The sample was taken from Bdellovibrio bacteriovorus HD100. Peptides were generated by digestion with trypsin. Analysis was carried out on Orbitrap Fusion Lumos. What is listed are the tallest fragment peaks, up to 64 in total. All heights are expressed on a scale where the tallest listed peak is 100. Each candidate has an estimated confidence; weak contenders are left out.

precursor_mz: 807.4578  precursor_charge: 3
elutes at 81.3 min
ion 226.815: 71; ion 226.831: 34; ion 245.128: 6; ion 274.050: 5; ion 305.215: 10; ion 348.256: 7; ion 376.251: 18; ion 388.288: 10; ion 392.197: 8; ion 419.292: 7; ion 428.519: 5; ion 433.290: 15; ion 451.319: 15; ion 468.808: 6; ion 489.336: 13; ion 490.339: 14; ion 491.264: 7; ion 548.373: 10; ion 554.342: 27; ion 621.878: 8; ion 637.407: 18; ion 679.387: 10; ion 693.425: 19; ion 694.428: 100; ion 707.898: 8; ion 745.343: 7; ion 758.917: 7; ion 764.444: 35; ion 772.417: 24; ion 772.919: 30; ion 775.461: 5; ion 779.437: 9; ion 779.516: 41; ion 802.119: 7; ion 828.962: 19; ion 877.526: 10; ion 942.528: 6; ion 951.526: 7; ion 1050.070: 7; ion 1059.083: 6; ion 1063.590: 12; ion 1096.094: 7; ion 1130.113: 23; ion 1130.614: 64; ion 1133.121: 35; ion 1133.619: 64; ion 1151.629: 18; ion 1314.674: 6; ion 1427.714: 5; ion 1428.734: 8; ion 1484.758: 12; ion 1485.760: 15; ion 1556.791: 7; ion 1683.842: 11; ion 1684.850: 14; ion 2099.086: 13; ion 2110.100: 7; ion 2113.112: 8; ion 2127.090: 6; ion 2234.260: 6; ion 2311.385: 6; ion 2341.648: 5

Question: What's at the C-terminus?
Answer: Arginine, R.

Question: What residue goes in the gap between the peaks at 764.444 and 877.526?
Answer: The gap amounts to 113.082; the matching residue is leucine or isoleucine (L/I) at residue mass 113.084.

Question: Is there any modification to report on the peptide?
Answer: The answer is yes: a TMTpro tag on the N-terminus and a TMTpro tag on K1.

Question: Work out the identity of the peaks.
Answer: y6 at 764.444, b10^2 iso1 at 772.919, b6^2 at 554.342, b10^2 at 772.417, b11^2 at 828.962, y13 iso1 at 1485.760, b3^2 at 433.290, y16 iso1 at 1684.850, y13 at 1484.758, y9 at 1063.590, y16 at 1683.842, y7 at 877.526, b8^2 at 679.387, cleaved tag at 305.215, internal-PFF at 392.197, b9^2 at 707.898, internal-PFFV at 491.264, b4^2 at 468.808, y12 at 1427.714

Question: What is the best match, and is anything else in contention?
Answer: [+304.2071]-K[+304.2071]GAAGNYSGEIPFFVVR (99%)